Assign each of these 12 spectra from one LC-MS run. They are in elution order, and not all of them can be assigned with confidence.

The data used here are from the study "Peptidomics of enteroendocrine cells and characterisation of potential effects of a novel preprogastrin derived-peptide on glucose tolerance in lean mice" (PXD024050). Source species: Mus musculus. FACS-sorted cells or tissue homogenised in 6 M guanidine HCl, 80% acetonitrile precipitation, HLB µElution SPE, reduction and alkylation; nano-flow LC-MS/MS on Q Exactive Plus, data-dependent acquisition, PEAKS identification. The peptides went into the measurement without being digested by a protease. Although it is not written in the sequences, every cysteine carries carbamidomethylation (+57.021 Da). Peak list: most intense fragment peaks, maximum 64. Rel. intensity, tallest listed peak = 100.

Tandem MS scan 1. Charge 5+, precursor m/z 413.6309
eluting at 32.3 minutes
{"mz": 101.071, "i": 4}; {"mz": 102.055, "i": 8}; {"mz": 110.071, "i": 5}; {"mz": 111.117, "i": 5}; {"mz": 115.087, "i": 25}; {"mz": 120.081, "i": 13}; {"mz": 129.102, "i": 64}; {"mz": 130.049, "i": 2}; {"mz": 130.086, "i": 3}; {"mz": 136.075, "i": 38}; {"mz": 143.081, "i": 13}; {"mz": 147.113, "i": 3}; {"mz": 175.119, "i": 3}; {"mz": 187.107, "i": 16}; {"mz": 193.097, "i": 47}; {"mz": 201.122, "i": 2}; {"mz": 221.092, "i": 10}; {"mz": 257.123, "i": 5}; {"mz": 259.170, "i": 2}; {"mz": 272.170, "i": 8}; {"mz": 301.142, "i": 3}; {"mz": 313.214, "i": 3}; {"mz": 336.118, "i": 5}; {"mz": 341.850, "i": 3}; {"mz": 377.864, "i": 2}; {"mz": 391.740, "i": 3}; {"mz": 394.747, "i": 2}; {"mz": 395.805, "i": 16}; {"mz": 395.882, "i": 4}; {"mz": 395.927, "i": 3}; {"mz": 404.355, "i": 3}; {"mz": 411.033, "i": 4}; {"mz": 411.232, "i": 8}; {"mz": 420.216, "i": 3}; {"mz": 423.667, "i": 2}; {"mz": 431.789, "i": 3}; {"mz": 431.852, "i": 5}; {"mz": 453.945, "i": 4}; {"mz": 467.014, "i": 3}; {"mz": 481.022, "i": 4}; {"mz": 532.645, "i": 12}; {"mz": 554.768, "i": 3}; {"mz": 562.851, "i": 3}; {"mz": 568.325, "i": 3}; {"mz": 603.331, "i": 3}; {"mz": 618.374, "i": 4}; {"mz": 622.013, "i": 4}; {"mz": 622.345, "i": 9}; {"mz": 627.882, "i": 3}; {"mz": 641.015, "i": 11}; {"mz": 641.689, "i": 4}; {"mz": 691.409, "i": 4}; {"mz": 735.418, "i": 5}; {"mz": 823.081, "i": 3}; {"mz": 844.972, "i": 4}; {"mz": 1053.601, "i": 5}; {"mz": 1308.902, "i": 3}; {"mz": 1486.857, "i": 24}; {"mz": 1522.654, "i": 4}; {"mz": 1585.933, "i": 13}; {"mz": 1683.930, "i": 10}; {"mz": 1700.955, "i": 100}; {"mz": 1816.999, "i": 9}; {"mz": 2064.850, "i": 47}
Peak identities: -
Hits: no confident match

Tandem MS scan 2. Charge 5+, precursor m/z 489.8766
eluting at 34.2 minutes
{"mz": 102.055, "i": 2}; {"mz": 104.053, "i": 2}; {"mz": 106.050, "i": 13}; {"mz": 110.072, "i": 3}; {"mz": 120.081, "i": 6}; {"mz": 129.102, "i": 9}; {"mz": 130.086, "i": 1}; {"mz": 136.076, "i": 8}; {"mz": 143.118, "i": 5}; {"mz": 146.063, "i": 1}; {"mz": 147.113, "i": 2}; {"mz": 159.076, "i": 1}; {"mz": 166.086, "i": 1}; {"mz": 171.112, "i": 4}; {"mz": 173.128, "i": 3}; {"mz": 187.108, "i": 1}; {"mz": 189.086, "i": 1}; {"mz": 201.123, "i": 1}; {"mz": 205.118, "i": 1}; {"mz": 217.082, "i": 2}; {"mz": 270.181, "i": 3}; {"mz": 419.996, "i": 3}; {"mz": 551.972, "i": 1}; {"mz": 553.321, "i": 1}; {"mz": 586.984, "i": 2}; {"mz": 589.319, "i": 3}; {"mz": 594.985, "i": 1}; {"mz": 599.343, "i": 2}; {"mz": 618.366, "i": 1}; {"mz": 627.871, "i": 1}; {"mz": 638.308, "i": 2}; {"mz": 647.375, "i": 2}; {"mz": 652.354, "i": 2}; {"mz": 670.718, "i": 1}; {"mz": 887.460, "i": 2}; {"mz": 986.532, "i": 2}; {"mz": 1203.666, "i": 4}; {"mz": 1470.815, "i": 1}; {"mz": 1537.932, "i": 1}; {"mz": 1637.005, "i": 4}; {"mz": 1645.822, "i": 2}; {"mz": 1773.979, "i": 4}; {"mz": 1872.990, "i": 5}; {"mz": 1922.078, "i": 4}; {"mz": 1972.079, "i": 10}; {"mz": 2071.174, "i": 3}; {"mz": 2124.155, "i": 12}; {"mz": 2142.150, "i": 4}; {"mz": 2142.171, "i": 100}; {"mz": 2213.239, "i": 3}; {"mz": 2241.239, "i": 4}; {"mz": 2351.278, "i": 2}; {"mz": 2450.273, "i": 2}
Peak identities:
y1: 106.050
y2: 205.118
b2: 171.112
b3: 270.181
b14: 1537.932
b15: 1637.005
b17(3+): 618.366
b18(3+): 647.375
b20: 2142.171
b21: 2241.239
y2-H2O: 187.108
b20-H2O: 2124.155
a2: 143.118
a21: 2213.239
internal SE-CO: 189.086
internal SE: 217.082
Imm-E: 102.055
Hits:
1. AVVVKKIETRDGKLVSESSDVVS (confidence 0.90)

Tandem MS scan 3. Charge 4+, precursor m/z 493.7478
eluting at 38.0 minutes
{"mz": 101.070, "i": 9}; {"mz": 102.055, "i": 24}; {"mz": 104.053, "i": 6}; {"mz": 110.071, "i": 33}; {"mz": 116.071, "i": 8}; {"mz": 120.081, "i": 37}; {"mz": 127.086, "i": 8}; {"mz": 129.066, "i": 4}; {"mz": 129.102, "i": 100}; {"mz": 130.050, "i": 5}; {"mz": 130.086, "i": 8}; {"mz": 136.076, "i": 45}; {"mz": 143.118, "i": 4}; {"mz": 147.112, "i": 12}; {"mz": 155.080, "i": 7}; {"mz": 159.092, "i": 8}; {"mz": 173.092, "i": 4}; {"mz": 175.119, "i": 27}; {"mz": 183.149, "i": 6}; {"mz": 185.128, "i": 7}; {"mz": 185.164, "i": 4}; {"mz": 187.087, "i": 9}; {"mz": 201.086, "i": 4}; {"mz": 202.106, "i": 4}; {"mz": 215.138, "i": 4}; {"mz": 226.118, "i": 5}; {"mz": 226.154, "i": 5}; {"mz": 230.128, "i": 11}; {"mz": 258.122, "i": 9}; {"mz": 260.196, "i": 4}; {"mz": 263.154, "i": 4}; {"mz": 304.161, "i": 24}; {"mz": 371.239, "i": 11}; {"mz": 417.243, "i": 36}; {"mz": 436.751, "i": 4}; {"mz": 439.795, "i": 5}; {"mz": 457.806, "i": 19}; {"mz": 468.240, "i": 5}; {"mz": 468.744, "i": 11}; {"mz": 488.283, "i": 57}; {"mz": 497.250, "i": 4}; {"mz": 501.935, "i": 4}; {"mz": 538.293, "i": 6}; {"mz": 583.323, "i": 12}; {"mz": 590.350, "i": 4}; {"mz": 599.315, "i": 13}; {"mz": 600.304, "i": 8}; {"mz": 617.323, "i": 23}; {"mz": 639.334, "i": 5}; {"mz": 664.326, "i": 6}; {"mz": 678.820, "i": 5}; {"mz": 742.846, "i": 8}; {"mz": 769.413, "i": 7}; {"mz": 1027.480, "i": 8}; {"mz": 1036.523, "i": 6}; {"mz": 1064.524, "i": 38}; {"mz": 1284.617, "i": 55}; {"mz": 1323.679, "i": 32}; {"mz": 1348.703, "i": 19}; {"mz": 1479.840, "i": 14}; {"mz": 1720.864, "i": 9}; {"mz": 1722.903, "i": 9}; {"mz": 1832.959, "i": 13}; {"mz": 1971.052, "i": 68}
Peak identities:
y1: 175.119
y2: 304.161
y3: 417.243
y4: 488.283
y5: 617.323
b2: 258.122
b10(2+): 468.240
b11: 1064.524
b13: 1284.617
b15(2+): 742.846
y5-H2O: 599.315
y5-NH3: 600.304
a2: 230.128
a11: 1036.523
internal GA-CO: 101.070
internal GA: 129.066
internal AE-CO: 173.092
internal AL: 185.128
internal AE: 201.086
Imm-E: 102.055
Imm-H: 110.071
Imm-Y: 136.076
Imm-W: 159.092
Hits:
1. AWGKIGGHGAEYGAEALER (confidence 0.50)
2. AWGKVGGHAAEYGAEALER (confidence 0.40)
Different peptides fit this precursor.

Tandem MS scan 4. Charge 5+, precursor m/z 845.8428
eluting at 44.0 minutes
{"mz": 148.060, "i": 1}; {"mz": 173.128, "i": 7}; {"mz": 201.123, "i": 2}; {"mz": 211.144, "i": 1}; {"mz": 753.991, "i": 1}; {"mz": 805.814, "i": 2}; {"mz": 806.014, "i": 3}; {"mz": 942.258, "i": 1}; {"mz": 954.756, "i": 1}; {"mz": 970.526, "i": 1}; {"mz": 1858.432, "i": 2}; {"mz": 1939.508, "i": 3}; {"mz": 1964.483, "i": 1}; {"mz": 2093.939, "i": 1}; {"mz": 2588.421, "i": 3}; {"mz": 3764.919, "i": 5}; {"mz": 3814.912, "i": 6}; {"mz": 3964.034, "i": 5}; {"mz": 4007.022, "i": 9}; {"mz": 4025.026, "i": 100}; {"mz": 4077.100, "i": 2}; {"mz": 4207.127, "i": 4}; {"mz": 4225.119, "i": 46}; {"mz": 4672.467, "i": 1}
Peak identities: -
Hits: unknown

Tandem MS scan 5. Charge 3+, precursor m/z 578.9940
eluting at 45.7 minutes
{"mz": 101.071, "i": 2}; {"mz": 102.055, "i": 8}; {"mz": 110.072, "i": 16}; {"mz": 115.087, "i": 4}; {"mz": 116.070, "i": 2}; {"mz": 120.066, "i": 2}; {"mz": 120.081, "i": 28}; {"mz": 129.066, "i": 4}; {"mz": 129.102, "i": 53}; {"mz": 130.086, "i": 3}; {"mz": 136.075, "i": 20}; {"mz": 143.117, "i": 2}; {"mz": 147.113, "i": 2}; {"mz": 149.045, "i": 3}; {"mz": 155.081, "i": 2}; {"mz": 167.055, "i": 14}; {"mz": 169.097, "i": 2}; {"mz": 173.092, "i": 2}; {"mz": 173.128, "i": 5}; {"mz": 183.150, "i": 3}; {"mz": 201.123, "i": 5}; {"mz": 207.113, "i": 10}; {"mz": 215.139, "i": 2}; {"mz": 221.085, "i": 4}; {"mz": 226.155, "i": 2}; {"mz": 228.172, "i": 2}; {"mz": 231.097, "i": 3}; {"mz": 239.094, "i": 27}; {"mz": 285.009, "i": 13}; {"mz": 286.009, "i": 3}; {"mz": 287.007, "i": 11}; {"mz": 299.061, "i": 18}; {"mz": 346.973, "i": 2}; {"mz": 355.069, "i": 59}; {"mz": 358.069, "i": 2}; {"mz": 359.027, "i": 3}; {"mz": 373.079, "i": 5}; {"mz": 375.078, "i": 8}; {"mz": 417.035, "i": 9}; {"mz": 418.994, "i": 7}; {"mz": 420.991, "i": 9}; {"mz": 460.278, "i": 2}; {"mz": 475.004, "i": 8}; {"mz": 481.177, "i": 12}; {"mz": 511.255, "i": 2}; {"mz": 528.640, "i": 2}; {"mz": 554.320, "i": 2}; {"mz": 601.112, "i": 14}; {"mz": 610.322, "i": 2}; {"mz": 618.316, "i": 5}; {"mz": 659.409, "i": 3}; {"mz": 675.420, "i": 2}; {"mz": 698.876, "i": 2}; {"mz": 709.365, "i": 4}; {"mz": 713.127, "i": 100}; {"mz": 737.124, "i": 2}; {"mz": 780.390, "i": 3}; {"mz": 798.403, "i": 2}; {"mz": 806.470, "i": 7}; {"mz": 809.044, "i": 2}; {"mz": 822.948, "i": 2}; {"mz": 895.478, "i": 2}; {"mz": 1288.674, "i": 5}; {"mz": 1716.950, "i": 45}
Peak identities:
y4: 460.278
y6: 659.409
y7: 806.470
y10(2+): 554.320
b5-H2O: 511.255
b6-H2O: 610.322
b8-H2O: 798.403
a1: 102.055
a2: 231.097
Imm-F: 120.081
Hits:
1. EEKAAVTSLFAKVKVD (confidence 0.90)

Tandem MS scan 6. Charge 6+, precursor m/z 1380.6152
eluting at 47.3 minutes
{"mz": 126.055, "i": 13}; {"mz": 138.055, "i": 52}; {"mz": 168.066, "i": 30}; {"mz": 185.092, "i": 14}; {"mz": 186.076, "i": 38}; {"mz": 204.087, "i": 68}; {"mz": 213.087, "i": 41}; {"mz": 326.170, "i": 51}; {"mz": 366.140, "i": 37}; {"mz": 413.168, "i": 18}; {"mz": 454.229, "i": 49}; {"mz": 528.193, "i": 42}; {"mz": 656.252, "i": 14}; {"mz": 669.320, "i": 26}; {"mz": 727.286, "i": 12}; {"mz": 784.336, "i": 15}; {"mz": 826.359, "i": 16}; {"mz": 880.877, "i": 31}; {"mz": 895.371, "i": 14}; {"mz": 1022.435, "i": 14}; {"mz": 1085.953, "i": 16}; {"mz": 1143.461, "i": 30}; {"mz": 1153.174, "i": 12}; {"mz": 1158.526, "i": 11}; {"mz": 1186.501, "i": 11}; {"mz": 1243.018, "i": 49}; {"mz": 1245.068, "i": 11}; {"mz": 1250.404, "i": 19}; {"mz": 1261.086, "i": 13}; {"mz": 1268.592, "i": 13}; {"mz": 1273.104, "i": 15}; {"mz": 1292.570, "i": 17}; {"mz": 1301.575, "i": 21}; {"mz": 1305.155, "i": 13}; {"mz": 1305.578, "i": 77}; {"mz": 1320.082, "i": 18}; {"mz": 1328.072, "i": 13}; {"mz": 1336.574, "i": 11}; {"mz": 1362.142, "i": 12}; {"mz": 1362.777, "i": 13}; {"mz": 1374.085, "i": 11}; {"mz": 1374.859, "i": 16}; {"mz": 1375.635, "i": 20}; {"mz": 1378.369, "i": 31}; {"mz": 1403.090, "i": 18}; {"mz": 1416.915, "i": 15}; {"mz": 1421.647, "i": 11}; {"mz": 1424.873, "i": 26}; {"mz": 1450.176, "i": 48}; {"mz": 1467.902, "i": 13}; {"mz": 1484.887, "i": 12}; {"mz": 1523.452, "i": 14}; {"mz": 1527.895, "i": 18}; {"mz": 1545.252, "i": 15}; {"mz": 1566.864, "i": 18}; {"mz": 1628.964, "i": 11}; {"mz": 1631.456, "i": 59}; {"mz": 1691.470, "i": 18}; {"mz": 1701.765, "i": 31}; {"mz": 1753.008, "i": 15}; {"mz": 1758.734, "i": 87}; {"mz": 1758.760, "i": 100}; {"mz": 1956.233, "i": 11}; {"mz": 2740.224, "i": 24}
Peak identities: -
Hits: no peptide assigned

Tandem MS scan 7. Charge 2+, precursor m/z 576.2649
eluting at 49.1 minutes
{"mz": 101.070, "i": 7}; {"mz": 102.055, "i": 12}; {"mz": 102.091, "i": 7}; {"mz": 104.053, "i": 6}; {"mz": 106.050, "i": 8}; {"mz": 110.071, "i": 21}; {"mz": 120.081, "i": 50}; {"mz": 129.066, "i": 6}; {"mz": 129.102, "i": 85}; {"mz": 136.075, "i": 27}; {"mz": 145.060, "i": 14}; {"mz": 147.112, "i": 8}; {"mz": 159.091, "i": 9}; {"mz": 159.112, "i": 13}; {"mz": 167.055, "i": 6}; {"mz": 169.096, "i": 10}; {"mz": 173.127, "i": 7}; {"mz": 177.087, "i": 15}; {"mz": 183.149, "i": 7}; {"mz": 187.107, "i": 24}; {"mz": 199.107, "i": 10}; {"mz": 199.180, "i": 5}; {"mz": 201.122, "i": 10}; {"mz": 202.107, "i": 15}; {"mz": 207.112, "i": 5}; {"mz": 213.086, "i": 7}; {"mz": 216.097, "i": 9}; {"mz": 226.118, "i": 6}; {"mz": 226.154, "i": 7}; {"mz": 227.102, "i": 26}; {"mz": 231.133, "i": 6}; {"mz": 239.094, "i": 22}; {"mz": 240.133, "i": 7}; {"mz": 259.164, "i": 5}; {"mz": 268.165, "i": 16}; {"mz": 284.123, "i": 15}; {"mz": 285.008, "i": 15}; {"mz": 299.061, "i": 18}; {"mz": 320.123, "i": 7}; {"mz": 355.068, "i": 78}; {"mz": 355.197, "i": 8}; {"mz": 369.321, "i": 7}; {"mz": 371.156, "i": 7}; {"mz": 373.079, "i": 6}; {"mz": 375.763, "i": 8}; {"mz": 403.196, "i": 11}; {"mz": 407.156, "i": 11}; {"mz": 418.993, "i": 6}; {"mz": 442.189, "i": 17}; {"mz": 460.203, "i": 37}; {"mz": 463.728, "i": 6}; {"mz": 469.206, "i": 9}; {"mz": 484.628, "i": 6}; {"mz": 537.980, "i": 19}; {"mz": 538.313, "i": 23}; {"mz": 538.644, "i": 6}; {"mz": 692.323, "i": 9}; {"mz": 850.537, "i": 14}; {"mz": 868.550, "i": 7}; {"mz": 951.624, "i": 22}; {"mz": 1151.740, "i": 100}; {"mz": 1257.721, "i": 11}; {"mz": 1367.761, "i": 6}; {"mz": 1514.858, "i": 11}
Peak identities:
y1: 106.050
y2: 177.087
y5: 460.203
b2: 187.107
b7: 692.323
y3-H2O: 216.097
y5-H2O: 442.189
b2-H2O: 169.096
b3-H2O: 268.165
b4-H2O: 355.197
a2: 159.112
internal PEG: 284.123
internal FGD: 320.123
internal SFGD: 407.156
Imm-E: 102.055
Imm-F: 120.081
Hits:
1. VSVSFGDPEGAS (confidence 0.65)
2. VSVSFGDPEGSA (confidence 0.25)
Different peptides fit this precursor.

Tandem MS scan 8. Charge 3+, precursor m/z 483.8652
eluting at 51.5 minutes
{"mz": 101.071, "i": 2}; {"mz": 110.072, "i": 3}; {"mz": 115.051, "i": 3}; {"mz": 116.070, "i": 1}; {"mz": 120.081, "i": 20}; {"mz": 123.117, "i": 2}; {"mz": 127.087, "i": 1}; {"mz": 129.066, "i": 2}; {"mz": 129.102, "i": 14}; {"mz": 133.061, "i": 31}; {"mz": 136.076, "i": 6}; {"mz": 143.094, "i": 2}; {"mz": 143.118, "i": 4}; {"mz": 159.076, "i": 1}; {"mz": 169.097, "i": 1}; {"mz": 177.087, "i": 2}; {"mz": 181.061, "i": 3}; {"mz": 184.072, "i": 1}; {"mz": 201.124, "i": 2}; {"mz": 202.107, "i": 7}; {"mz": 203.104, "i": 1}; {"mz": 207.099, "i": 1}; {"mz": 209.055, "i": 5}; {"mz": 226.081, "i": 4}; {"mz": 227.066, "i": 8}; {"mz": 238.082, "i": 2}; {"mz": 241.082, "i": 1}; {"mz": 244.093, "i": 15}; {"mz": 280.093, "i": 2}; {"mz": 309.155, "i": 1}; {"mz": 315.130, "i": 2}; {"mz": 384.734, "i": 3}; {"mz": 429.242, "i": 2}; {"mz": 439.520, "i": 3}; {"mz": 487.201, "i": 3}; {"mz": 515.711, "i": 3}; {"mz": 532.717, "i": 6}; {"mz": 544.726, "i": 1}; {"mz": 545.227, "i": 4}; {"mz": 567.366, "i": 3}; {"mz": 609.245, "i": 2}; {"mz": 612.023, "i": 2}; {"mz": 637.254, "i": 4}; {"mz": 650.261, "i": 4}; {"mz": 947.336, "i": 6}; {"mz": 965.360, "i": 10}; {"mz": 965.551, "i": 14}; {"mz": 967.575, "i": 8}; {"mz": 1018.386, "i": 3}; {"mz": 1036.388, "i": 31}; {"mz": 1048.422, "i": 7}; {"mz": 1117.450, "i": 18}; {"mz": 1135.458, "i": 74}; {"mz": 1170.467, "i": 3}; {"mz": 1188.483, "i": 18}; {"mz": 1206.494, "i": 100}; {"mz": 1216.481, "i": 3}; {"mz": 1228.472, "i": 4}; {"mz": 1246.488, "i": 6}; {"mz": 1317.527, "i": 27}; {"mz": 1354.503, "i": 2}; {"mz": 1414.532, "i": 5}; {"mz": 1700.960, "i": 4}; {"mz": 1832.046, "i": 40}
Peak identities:
y1: 133.061
y11: 1135.458
b3: 315.130
b12: 1216.481
b13: 1317.527
y1-H2O: 115.051
y11-H2O: 1117.450
b2-NH3: 241.082
a1: 101.071
a12: 1188.483
internal ADG: 244.093
Hits:
1. QEGETPMAADGETN (confidence 0.45)
2. something unlisted (confidence 0.55)

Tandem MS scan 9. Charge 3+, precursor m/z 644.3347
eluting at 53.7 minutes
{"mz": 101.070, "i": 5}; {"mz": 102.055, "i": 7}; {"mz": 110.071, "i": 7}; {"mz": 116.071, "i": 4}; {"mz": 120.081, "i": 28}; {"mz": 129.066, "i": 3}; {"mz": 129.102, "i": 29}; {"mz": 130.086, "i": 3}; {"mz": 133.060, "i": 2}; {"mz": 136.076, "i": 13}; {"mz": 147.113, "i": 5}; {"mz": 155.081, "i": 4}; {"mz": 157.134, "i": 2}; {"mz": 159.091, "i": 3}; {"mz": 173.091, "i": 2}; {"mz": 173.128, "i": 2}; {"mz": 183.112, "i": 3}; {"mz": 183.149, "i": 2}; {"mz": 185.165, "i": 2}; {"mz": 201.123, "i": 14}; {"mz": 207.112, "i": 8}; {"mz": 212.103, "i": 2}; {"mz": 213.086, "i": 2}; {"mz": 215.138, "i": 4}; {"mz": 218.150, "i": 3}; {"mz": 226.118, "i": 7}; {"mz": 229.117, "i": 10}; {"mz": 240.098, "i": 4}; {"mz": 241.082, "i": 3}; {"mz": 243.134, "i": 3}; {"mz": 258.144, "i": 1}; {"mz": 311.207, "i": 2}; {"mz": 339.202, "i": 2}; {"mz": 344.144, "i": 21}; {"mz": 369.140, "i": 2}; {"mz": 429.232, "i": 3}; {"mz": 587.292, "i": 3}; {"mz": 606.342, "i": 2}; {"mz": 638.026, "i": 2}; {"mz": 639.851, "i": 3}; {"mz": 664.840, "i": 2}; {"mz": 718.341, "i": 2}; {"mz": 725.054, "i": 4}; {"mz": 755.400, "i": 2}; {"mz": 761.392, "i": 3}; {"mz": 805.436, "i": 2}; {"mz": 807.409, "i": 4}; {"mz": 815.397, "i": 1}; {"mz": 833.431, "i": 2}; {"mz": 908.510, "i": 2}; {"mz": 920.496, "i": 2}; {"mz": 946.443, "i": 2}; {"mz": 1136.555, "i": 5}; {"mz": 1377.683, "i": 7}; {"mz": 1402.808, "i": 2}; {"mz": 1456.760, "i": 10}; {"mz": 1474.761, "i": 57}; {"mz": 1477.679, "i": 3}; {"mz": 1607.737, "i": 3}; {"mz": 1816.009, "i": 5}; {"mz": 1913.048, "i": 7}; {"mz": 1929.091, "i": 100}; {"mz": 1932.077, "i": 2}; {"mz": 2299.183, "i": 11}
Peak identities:
y1: 147.113
y7: 807.409
y8: 920.496
y14: 1474.761
b2: 229.117
b3: 344.144
y1-H2O: 129.102
y1-NH3: 130.086
y14-H2O: 1456.760
a2: 201.123
internal PGA: 226.118
internal LPGA: 339.202
internal LSDL: 429.232
Imm-E: 102.055
Imm-H: 110.071
Hits:
1. LDDLPGALSELSDLHAHK (confidence 0.90)

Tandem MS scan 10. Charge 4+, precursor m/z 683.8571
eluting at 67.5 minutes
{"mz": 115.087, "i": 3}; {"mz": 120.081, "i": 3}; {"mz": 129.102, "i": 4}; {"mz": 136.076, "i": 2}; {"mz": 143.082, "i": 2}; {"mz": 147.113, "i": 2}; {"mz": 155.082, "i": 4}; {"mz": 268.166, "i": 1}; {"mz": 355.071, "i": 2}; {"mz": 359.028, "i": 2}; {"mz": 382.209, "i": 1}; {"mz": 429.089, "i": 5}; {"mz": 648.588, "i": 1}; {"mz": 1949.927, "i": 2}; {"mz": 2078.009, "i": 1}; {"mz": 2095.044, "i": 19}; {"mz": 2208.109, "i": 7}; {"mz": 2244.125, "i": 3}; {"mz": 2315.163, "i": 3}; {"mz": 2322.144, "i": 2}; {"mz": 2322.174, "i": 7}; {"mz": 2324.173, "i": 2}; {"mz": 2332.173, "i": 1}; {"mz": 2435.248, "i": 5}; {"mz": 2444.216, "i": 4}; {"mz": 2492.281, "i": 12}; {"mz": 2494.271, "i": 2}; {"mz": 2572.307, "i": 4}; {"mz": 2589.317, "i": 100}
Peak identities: -
Hits: no peptide assigned

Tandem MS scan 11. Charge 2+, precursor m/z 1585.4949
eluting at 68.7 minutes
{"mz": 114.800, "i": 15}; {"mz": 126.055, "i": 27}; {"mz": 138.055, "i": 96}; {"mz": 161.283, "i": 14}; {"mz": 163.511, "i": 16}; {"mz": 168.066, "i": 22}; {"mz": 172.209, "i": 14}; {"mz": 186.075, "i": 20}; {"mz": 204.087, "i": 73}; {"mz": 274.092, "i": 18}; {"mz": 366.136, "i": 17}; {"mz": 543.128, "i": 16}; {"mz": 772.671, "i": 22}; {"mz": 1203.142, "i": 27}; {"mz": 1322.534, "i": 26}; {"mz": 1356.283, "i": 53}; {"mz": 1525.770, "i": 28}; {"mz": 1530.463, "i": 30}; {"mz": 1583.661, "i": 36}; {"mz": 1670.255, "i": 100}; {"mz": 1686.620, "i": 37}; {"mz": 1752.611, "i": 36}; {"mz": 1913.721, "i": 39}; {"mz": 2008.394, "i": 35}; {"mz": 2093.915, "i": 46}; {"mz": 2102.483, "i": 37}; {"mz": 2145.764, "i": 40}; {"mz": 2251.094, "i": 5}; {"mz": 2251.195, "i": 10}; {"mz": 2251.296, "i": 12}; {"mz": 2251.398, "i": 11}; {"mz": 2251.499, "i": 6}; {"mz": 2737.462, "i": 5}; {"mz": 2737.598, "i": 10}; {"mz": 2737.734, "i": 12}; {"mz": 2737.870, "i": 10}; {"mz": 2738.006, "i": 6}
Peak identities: -
Hits: not identified

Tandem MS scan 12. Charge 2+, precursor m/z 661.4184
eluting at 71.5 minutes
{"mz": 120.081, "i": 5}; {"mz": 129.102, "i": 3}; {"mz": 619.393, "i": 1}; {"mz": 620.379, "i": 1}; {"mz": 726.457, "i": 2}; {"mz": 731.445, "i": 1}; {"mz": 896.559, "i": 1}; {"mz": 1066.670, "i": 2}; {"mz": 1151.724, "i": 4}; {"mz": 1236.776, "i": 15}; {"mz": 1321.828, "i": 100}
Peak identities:
y7: 731.445
y11: 1151.724
p: 1321.828
Hits:
1. GLPPLLLLTMALA-(-0.98) (confidence 0.60)
2. something unlisted (confidence 0.40)